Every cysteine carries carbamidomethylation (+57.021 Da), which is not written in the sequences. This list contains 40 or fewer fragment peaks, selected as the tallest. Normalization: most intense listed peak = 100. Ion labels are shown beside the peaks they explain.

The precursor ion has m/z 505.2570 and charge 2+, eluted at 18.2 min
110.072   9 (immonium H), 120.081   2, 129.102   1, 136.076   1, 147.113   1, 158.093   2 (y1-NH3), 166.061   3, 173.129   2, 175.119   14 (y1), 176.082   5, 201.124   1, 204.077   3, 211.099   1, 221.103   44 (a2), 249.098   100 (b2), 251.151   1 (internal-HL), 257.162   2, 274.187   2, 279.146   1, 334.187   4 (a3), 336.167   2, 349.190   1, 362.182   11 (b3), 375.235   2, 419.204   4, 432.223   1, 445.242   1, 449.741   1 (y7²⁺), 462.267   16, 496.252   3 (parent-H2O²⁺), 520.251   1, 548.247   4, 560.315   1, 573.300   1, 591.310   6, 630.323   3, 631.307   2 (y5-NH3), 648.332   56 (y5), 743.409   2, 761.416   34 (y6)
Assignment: (-17.03)-QHLAQHHR
How sure: 90%
Other possibilities: n/a
Calculated monoisotopic mass: 1008.5002 Da; Precursor error: -0.7 ppm; Matched intensity: 79%; Backbone bonds with an ion: 4 of 7; Protein match: Zinc finger protein 471 (ZNF471, Q9BX82); Location: 247-254; Protein's organism: Homo sapiens; Neutral mass: 1008.499 Da; Residues the ladder does not order: A4-H7

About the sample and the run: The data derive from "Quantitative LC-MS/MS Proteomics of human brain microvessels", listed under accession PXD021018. The sample was taken from Homo sapiens. The digestion used trypsin. Fragmentation by HCD; spectra measured on Q Exactive HF.